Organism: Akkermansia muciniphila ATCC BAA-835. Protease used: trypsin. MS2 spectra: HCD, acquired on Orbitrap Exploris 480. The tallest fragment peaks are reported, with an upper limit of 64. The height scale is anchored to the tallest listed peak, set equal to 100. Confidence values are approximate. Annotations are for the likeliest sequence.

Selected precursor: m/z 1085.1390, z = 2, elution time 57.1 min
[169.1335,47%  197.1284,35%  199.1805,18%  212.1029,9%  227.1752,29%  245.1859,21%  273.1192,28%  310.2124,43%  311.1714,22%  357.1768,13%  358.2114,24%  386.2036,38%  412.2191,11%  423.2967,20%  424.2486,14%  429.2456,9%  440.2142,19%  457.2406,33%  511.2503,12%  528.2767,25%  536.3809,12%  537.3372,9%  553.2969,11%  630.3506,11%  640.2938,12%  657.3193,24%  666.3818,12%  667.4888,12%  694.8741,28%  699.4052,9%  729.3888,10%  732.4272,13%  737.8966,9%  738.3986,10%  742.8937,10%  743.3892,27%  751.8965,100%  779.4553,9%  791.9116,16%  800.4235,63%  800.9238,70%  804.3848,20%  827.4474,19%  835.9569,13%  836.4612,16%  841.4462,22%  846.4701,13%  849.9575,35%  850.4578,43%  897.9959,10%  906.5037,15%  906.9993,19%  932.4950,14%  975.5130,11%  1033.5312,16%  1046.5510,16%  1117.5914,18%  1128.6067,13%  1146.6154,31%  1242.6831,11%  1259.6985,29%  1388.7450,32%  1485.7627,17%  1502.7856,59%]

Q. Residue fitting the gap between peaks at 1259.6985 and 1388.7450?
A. The residue matching the gap of 129.0465 is glutamate (E), residue mass 129.0426.

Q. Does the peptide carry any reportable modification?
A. No, there is none to report.

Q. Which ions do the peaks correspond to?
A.
* 245.1859 = y2 +LL
* 273.1192 = b3 +ASN
* 386.2036 = b4 +I
* 457.2406 = b5 +A
* 528.2767 = b6 +A
* 657.3193 = b7 +E
* 804.3848 = b8 +F
* 1033.5312 = b10 +KT
* 1146.6154 = b11 +L
* 1259.6985 = b12 +L
* 630.3506 = b12 2+
* 1388.7450 = b13 +E
* 694.8741 = b13 2+
* 1502.7856 = b14 +N
* 751.8965 = b14 2+
* 800.4235 = b15 2+ +P
* 849.9575 = b16 2+ +V
* 906.5037 = b17 2+ +L
* 227.1752 = y2-H2O
* 440.2142 = b5-NH3
* 511.2503 = b6-NH3
* 640.2938 = b7-NH3
* 1128.6067 = b11-H2O
* 1242.6831 = b12-NH3
* 1485.7627 = b14-NH3
* 742.8937 = b14-H2O 2+
* 743.3892 = b14-NH3 2+
* 791.9116 = b15-NH3 2+
* 841.4462 = b16-NH3 2+
* 358.2114 = a4
* 429.2456 = a5
* 169.1335 = PV-CO internal
* 197.1284 = PV internal
* 212.1029 = NP internal
* 310.2124 = PVL internal
* 311.1714 = NPV internal
* 357.1768 = LEN internal
* 423.2967 = PVLL internal
* 536.3809 = PVLLL internal
* 800.9238 = b15 2+ 13C
* 850.4578 = b16 2+ 13C
* 906.9993 = b17 2+ 13C

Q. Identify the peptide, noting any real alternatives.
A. ASNIAAEFKTLLENPVLLLL (prob. 0.90)

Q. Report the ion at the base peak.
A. At m/z 751.8965: b14 2+, corresponding to the first 14 residues (ASNIAAEFKTLLEN), charge 2+.